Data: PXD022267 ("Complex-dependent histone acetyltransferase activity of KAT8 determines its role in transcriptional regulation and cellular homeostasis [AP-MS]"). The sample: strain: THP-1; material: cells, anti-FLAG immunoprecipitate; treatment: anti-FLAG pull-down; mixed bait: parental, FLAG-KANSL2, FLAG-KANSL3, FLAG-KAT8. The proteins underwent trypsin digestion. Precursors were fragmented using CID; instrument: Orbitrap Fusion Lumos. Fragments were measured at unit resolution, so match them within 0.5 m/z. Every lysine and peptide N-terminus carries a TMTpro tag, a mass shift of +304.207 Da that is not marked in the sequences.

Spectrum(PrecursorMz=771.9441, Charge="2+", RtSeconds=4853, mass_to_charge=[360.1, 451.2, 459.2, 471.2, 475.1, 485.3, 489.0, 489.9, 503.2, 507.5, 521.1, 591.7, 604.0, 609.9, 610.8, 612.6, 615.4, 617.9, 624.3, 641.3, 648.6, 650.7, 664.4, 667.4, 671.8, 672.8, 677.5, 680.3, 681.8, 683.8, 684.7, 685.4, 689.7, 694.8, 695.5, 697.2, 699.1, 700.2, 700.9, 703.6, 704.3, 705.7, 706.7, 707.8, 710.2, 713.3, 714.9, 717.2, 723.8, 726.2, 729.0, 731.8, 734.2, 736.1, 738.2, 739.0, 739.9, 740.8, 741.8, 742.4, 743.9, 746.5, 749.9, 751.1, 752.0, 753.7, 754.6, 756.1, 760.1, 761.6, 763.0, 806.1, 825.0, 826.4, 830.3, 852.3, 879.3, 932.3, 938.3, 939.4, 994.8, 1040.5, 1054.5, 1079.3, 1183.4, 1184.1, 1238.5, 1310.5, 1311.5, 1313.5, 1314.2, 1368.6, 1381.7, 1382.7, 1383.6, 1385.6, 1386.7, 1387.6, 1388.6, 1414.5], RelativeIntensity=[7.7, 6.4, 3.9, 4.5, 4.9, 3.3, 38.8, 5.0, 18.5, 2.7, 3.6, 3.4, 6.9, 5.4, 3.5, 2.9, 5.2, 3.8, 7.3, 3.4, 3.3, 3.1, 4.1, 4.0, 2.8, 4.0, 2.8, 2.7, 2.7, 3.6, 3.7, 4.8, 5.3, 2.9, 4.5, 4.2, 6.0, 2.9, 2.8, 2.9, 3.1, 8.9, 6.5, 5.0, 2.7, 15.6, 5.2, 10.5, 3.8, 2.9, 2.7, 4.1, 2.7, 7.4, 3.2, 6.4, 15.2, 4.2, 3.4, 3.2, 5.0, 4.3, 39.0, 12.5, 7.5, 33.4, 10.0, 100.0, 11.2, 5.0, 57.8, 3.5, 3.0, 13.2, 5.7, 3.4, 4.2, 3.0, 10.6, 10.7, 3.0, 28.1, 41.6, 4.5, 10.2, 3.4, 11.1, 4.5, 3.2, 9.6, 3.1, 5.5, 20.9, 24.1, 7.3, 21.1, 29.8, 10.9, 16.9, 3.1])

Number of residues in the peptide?
Residue count: 11.

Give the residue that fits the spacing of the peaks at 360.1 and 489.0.
That is a gap of 128.9, so it matches glutamate (E) (residue mass 129.0).

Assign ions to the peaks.
y(3) +QGR (360.1), y(4) +E (489.0), y(6) +LD (717.2), y(7) +I (830.3), y(9) +PL (1040.5), b(2) +PT (503.2), b(4) +PL (713.3), b(5) +I (826.4), b(6) +L (939.4), b(7) +D (1054.5), b(8) +E (1183.4), b(10) +QG (1368.6), y(4)-H2O (471.2), a(2) (475.1), p-H2O(2+) (763.0), y(4) isotope (489.9)

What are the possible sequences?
{"PTPLILDEQGR": "confident"}